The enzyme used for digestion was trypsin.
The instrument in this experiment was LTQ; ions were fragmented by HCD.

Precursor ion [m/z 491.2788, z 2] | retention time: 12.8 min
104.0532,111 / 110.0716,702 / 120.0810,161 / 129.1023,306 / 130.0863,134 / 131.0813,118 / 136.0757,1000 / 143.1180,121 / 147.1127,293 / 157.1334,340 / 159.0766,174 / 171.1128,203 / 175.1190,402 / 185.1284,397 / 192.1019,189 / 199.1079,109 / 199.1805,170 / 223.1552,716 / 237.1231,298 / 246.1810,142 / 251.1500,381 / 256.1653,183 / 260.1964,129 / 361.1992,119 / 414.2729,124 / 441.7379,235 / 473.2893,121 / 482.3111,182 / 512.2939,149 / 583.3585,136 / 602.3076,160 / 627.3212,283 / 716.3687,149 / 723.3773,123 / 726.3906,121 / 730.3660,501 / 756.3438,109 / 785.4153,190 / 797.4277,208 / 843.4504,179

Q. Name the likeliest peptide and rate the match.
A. LAAVDVTHR (near certain, 99%)

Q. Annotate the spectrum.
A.
110.0716  H immonium
157.1334  a2
175.1190  y1
185.1284  b2
256.1653  b3
512.2939  y4
627.3212  y5
726.3906  y6
797.4277  y7

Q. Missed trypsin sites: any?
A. None were missed.

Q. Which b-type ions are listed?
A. b2 and b3.